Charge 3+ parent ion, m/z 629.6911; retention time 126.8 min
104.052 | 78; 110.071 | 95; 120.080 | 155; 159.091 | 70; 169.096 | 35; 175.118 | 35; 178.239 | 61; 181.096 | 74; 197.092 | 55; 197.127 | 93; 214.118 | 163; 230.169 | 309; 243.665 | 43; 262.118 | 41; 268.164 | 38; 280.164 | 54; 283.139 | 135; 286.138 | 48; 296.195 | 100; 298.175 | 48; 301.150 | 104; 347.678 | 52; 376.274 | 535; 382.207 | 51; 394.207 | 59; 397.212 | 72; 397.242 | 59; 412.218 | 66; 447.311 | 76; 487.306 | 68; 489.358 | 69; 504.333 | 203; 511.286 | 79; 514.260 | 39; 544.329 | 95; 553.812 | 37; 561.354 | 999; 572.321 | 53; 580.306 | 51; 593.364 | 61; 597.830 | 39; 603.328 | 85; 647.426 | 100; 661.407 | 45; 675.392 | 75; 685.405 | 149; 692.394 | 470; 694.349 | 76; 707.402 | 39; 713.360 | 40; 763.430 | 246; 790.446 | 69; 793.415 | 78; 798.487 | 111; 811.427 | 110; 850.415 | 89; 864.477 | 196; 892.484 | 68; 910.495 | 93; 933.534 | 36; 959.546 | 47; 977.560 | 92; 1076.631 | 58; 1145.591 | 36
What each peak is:
376.274 → y(1)
504.333 → y(2)
561.354 → y(3)
692.394 → y(4)
763.430 → y(5)
864.477 → y(6)
977.560 → y(7)
1076.631 → y(8)
214.118 → b(2)
301.150 → b(3)
514.260 → b(5)
811.427 → b(8)
910.495 → b(9)
487.306 → y(2)-NH3
544.329 → y(3)-NH3
959.546 → y(7)-H2O
197.092 → b(2)-NH3
283.139 → b(3)-H2O
382.207 → b(4)-H2O
694.349 → b(7)-H2O
793.415 → b(8)-H2O
892.484 → b(9)-H2O
280.164 → int. PTV-H2O
298.175 → int. PTV
397.242 → int. PTVV
412.218 → int. VNPT
104.052 → imm. M
230.169 → whole tag
Proposed peptide: VNSVNPTVVLTAMGQK[+229.1629], probability 99%
Modified residues: a TMT 6/10/11-plex tag on K16; Calculated mass: 1886.0498 Da; Error: +0.9 ppm; Matched intensity: 66%; Bond coverage: 11 of 15; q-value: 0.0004; From protein: Carbonyl reductase [NADPH] 2-like (A0ABI7Y459); Protein's organism: Felis catus; Observed mass: 1886.051 Da; Residues the ladder does not order: V1-N2, V4-N5, P6-V8

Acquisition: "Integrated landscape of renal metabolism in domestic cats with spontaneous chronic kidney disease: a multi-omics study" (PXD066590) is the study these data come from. Species of origin: Felis catus. Experimental condition: material: kidney cortex. Peptides were generated by digestion with trypsin. Run on Orbitrap Fusion Lumos.